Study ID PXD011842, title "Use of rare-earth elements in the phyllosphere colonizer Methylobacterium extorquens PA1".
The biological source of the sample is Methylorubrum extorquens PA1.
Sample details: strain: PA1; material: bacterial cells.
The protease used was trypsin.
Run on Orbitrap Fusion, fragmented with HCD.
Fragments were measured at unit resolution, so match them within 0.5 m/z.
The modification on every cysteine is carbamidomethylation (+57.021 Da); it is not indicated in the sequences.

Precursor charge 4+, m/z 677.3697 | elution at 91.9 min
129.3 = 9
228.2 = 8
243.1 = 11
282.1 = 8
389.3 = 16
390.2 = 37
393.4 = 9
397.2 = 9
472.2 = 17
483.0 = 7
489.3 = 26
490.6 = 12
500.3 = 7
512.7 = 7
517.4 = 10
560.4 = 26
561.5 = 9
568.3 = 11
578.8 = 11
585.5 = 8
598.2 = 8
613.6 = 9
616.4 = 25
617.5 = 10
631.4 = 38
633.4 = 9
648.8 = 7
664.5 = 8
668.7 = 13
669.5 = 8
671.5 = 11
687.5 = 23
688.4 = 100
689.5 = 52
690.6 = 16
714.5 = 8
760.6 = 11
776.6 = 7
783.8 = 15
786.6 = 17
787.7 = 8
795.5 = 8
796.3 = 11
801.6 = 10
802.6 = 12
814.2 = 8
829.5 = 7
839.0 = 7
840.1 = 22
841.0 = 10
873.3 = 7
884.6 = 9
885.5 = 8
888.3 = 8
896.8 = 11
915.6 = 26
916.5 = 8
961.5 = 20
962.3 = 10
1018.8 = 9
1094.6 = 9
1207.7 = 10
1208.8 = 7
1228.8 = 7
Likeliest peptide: TTHEVLNELGIKDDLLEVAVQLEK, secure
Modifications: none
Calculated mass: 2705.4487 Da
Precursor error: +0.4 ppm
Intensity explained: 32%
Bond coverage: 13 of 23
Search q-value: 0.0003
Taxon: Methylorubrum extorquens
Fragment matches:
129.3 y1-H2O
389.3 y3
500.3 y4-NH3
517.4 y4
568.3 b5
616.4 y5
617.5 y5+i
668.7 b12²⁺
687.5 y6
783.8 b14²⁺
786.6 y7
787.7 y7+i
795.5 b7
840.1 b15²⁺
896.8 b16²⁺
915.6 y8
916.5 y8+i
961.5 b17²⁺
1094.6 b10
1207.7 b11
1208.8 b11+i